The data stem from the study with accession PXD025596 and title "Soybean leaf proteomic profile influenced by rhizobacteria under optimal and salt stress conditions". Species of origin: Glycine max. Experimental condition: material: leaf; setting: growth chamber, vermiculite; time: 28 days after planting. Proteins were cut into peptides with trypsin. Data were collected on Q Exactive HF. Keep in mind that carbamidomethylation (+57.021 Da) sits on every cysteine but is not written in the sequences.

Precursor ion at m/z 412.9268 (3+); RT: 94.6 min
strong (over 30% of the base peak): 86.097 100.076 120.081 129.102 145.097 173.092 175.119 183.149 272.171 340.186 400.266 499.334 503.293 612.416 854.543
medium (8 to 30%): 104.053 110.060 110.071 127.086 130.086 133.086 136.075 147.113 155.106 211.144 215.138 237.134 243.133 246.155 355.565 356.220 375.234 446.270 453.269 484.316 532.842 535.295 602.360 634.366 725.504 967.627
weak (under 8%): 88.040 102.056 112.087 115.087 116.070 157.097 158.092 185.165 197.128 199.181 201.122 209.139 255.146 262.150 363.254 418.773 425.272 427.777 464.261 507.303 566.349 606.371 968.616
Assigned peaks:
175.119 y1 +R
272.171 y2 +P
400.266 y3 +K
499.334 y4 +V
612.416 y5 +L
725.504 y6 +I
363.254 y6^2+
854.543 y7 +E
427.777 y7^2+
967.627 y8 +L
484.316 y8^2+
532.842 y9^2+ +P
355.565 y9^3+
173.092 b2 +AT
158.092 y1-17
255.146 y2-17
418.773 y7-18^2+
145.097 a2
183.149 PL-28 internal
211.144 PL internal
215.138 LE-28 internal
243.133 LE internal
340.186 PLE internal
453.269 PLEI internal
566.349 PLEIL internal
86.097 imm. L/I
102.056 imm. E
112.087 imm. R-17
First choice: ATPLEILVKPR
Confidence: high
Alternatives: none
Elemental formula: C57H101N15O15 | Theoretical neutral mass: 1235.7602 Da | Precursor error: -1.3 ppm | Order not fixed by the main ion series: A1-T2